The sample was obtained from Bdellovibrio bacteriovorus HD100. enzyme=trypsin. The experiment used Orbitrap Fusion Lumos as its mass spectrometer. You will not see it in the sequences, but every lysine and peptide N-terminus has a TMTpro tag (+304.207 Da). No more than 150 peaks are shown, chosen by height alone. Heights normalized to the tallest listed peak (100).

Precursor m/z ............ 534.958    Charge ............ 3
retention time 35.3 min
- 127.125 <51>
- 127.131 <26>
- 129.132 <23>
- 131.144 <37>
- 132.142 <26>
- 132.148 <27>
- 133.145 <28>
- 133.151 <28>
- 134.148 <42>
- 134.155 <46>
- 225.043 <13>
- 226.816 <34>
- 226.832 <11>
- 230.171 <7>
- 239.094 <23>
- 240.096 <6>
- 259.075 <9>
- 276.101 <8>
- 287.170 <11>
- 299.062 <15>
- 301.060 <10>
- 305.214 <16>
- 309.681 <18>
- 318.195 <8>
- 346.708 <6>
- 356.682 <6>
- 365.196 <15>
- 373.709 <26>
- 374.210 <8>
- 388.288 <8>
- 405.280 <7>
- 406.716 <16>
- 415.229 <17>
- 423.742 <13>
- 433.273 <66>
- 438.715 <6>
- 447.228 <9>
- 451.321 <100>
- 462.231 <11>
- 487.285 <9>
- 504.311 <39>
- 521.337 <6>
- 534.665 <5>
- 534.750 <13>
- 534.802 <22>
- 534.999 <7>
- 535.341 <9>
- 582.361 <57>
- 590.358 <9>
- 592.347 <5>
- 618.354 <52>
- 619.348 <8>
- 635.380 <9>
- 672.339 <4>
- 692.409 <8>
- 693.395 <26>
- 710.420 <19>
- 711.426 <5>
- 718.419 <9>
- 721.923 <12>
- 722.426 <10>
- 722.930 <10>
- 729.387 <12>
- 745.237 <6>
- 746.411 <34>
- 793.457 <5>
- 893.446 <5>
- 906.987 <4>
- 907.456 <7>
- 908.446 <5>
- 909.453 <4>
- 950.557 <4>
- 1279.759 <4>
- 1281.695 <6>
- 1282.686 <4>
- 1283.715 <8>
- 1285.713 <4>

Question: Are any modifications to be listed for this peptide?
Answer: Yes, namely oxidation on M5.

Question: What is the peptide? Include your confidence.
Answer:
#1 QANQM(ox)QMK: 0.99

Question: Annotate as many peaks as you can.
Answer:
451.321  y1
433.273  b1
582.361  y2
618.354  b3
127.125  reporter
134.155  reporter
134.148  reporter
504.311  b2
131.144  reporter
746.411  b4
133.151  reporter
133.145  reporter
132.148  reporter
127.131  reporter
693.395  y3-NH3
132.142  reporter
129.132  reporter
710.420  y3
305.214  cleaved tag
729.387  b4-NH3
487.285  b2-NH3
590.358  a3
718.419  a4
692.409  y3-H2O
276.101  int QM(ox)
405.280  a1
793.457  y4-CH4SO
711.426  y3 isotope
893.446  b5

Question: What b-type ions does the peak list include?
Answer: b1, b2, b3, b4 and b5.

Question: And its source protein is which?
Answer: Nucleoid-associated protein Bd3732 (Bd3732, Q6MH31), residues 14 to 21.

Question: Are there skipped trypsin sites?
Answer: No site was missed.

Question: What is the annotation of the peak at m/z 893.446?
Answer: m/z 893.446 is labelled b5, which refers to the first 5 residues (QANQM), charge 1+.